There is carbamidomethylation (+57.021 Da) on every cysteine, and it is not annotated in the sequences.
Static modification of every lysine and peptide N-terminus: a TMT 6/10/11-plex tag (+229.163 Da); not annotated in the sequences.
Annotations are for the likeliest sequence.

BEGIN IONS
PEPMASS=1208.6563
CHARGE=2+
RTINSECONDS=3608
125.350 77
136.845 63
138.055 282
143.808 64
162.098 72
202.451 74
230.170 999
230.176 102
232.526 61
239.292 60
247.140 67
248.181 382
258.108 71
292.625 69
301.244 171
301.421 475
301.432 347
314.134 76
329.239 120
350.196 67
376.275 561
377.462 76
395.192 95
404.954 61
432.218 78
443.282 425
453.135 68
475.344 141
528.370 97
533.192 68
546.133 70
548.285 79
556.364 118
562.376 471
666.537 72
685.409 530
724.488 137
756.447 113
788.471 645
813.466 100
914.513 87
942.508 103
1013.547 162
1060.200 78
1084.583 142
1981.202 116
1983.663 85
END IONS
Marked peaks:
y(1): 376.28
y(2): 475.34
y(3): 562.38
y(5): 788.47
b(1): 329.24
b(2): 443.28
b(3): 556.36
b(4): 685.41
b(5): 756.45
b(6): 813.47
b(7): 942.51
b(8): 1013.55
b(9): 1084.58
a(1): 301.24
a(3): 528.37
a(7): 914.51
internal EAG: 258.11
internal PES: 314.13
intact tag: 230.17
Plausible peptides:
1. VNLEAGEAAQSSEIPESVK (confident)
Mods: only the fixed ones
Chemical formula: C98[13C]8H176N24[15N]2O37
Precursor error: +3.4 ppm
Explained intensity: 61%
Bonds covered: 13 of 18
Protein match: Paraneoplastic antigen-like protein 8A (Pnma8a, Q80VM8)
Location: 273-291
Observed mass: 2415.298 Da
Stretches of unproven order: Q10-I14, P15-E16

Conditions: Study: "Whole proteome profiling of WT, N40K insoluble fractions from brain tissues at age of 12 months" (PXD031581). The specimen is from Mus musculus. Sample conditions: run type: fraction series; material: hippocampus; time: 12 months of age; extract: RIPA-insoluble fraction (8 M urea, 2% SDS); tmt mix: wild type and N40K transgenic; fraction: 32. The digest was prepared with trypsin. Instrument: Q Exactive HF, HCD.